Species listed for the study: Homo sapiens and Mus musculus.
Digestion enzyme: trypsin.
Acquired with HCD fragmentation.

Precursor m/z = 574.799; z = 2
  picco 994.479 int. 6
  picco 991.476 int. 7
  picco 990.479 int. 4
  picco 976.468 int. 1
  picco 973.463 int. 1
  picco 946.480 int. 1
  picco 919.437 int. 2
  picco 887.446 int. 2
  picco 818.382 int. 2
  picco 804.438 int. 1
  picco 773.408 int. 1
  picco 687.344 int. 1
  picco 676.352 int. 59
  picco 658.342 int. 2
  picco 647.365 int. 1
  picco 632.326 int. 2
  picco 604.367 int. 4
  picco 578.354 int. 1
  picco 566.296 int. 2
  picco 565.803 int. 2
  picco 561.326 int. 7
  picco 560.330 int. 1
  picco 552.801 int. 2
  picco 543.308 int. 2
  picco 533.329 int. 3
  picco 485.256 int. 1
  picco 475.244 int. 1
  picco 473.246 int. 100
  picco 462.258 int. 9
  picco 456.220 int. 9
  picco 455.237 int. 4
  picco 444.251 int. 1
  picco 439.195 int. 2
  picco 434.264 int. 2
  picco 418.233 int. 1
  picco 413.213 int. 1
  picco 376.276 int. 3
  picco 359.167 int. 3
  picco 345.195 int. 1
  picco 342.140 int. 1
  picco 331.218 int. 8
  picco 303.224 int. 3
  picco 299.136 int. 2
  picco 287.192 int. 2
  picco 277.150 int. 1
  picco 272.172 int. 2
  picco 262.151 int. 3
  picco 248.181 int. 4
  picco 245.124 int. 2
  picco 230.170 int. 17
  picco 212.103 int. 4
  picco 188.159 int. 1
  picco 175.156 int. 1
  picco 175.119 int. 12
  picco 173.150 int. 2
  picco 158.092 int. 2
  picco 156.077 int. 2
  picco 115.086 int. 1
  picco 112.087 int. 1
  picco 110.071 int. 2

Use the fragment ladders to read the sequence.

Precursor: m/z 574.799; charge: 2+; neutral mass: 1147.583 Da.

The y series is read from the C-terminus and starts from water plus a proton (19.018):
y1 175.119: +156.101 = R
y2 262.151: +87.032 = S
y4 473.246: +211.095 = possibly N + P (order not shown)
y6 687.344: +214.098 = possibly D + V (order not shown)
y7 818.382: +131.038 = M
MH+ exceeds the last y ion by 330.21, corresponding to T with the terminal +229.16

b ions read from the N-terminal end; the starting point is a proton (1.007):
b1 331.218: +330.211 = T with the terminal +229.16
b2 462.258: +131.040 = M
b3 561.326: +99.068 = V
b4 676.352: +115.026 = D
b5 773.408: +97.056 = P
b6 887.446: +114.038 = N
MH+ minus water minus the last b ion: 243.13 = possibly R + S (order not shown)

The match is (+229.16)-TMVDPNSR (calculated mass 1147.586 Da).

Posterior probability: 99%
Peak assignments:
175.119,y1
262.151,y2
473.246,y4
687.344,y6
818.382,y7
331.218,b1
462.258,b2
561.326,b3
676.352,b4
773.408,b5
887.446,b6
158.092,y1-NH3
245.124,y2-NH3
359.167,y3-NH3
455.237,y4-H2O
456.220,y4-NH3
444.251,b2-H2O
658.342,b4-H2O
303.224,a1
434.264,a2
533.329,a3
212.103,internal PN
299.136,internal PNS
112.087,imm R-NH3
230.170,cleaved tag